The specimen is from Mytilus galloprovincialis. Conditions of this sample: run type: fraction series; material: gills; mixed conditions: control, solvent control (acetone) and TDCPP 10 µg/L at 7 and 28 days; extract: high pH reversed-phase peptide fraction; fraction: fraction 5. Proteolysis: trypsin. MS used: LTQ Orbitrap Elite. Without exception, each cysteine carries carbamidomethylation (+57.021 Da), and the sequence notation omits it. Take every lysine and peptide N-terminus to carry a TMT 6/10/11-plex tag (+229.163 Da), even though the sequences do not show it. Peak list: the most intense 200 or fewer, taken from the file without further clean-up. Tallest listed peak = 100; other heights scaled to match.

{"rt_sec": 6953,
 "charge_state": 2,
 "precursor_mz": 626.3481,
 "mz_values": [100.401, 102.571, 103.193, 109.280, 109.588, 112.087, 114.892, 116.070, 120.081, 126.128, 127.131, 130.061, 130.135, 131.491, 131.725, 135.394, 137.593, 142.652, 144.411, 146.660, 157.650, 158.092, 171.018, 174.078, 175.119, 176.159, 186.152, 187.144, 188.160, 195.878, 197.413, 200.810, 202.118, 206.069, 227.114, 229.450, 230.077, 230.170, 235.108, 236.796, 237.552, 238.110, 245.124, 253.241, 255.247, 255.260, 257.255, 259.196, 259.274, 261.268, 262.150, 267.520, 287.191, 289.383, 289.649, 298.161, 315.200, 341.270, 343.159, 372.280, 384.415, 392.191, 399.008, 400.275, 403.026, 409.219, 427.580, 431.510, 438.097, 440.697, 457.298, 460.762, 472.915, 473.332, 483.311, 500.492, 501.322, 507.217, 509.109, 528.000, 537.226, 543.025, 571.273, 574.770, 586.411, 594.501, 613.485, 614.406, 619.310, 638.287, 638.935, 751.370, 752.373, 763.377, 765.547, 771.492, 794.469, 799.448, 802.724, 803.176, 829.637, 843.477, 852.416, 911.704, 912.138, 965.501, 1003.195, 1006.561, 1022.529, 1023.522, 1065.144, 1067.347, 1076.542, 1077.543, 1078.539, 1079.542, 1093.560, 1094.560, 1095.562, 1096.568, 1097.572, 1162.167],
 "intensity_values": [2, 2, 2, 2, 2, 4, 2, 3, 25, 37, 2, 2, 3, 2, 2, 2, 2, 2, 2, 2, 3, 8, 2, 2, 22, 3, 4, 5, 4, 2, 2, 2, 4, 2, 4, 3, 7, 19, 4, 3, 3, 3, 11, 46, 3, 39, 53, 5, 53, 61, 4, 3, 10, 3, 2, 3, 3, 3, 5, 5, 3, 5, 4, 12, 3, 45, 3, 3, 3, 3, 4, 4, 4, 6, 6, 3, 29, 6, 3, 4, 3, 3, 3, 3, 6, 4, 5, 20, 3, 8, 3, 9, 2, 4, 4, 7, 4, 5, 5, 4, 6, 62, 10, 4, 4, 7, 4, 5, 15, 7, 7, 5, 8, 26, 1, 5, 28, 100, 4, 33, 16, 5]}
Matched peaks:
175.119	y1 +R
262.150	y2 +S
409.219	y3 +F
638.287	y5 +ND
751.370	y6 +I
852.416	y7 +T
965.501	y8 +L
287.191	b1 +G
400.275	b2 +L
501.322	b3 +T
614.406	b4 +I
843.477	b6 +ND
158.092	y1-NH3
245.124	y2-NH3
392.191	y3-NH3
507.217	y4-NH3
483.311	b3-H2O
259.196	a1
372.280	a2
473.332	a3
586.411	a4
343.159	internal IND
112.087	Imm-R-NH3
120.081	Imm-F
230.170	whole tag
126.128	reporter ion
127.131	reporter ion
130.135	reporter ion
752.373	y6 13C
Peptide: GLTINDFSR - very strong
PTMs: only the fixed ones | Molecular formula: C52[13C]4H91N14[15N]O17 | Calculated monoisotopic mass: 1250.6822 Da | Precursor mass error: -0.4 ppm | Backbone bonds with an ion: 7 of 8 | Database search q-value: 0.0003 | From protein: Malate dehydrogenase (MGAL_10B049307, Q3S892) | Position in protein: 302-310